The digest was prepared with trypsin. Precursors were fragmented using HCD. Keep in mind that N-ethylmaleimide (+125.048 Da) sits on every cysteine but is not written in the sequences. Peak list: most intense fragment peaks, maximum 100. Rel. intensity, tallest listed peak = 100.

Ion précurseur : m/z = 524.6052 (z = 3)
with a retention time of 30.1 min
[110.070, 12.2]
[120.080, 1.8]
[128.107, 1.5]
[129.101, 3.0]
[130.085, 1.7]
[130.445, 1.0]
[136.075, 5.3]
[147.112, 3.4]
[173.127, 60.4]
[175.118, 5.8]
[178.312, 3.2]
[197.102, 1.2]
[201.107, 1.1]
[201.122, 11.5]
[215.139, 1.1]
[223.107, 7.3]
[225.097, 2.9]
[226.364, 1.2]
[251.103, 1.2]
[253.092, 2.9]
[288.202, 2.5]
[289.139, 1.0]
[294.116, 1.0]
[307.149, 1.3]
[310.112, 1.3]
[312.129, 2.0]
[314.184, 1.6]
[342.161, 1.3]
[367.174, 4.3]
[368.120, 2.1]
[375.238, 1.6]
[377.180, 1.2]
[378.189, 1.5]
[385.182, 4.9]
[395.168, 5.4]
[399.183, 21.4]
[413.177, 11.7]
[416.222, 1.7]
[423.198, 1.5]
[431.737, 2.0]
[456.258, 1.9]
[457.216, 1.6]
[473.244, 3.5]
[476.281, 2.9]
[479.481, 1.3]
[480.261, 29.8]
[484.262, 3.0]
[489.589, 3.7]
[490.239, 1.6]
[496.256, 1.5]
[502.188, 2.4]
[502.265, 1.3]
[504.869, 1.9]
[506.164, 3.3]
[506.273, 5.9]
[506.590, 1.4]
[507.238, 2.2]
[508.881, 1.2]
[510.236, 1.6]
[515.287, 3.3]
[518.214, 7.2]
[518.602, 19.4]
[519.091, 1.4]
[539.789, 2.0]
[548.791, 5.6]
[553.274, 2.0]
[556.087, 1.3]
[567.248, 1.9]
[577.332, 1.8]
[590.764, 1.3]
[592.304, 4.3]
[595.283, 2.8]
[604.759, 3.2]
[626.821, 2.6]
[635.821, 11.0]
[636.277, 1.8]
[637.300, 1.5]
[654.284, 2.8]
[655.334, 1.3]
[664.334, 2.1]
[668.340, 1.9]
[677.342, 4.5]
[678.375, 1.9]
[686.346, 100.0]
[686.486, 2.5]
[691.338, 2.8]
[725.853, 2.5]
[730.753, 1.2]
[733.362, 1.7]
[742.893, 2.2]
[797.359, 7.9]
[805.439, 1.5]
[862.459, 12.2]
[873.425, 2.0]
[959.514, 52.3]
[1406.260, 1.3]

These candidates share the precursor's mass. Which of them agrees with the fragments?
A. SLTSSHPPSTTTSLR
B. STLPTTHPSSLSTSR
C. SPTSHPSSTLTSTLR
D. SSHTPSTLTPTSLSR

Option A: SLTSSHPPSTTTSLR.

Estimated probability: 99%
Fragment matches:
686.346 y13^2+
173.127 a2
959.514 y9
480.261 y9^2+
518.602 precursor-18^3+
862.459 y8
110.070 imm H
413.177 internal TSSH
201.122 b2
635.821 y12^2+
175.118 y1
548.791 y10^2+
677.342 y13-18^2+
592.304 y11^2+
476.281 y4
225.097 internal SH
595.283 b6-18
626.821 y12-18^2+
288.202 y2
742.893 y14^2+
312.129 internal SSH
539.789 y10-18^2+
431.737 y8^2+
678.375 y6
577.332 y5
375.238 y3
307.149 b6^2+
197.102 internal SH-28
215.139 internal LT